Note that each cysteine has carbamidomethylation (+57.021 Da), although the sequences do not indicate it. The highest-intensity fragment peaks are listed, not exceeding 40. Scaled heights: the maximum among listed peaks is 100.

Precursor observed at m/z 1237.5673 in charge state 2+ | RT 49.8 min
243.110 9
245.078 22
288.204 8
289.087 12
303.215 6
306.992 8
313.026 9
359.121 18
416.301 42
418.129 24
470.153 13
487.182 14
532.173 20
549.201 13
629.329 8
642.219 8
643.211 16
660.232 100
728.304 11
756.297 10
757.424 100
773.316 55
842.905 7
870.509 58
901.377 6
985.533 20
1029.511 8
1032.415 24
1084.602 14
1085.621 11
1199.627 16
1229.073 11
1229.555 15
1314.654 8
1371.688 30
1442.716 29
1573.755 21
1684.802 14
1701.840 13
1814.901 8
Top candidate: [Acetyl]-MDENQIQMAGDDVDLPEDLRK (99%)
Modified residues: acetylation on the N-terminus
Elemental formula: C101H164N28O40S2
Precursor mass error: +4.0 ppm
Matched intensity: 85%
From protein: Complexin-4 (CPLX4, Q7Z7G2)
Precursor neutral mass: 2473.120 Da
Fragment assignments:
y2 +RK: 303.22
y3 +L: 416.30
y6 +PED: 757.42
y7 +L: 870.51
y8 +D: 985.53
y9 +V: 1084.60
y10 +D: 1199.63
y11 +D: 1314.65
y12 +G: 1371.69
y13 +A: 1442.72
y14 +M: 1573.76
y16 +IQ: 1814.90
b2 +[Acetyl]-MD: 289.09
b3 +E: 418.13
b4 +N: 532.17
b5 +Q: 660.23
b6 +I: 773.32
b7 +Q: 901.38
b8 +M: 1032.42
y15-17: 1684.80
y15-17(2+): 842.91
b5-18: 642.22
b5-17: 643.21
b6-17: 756.30
internal NQ: 243.11
internal DE: 245.08
internal DEN: 359.12
internal DENQ: 487.18

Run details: Sample: Homo sapiens. Precursor fragmentation: HCD.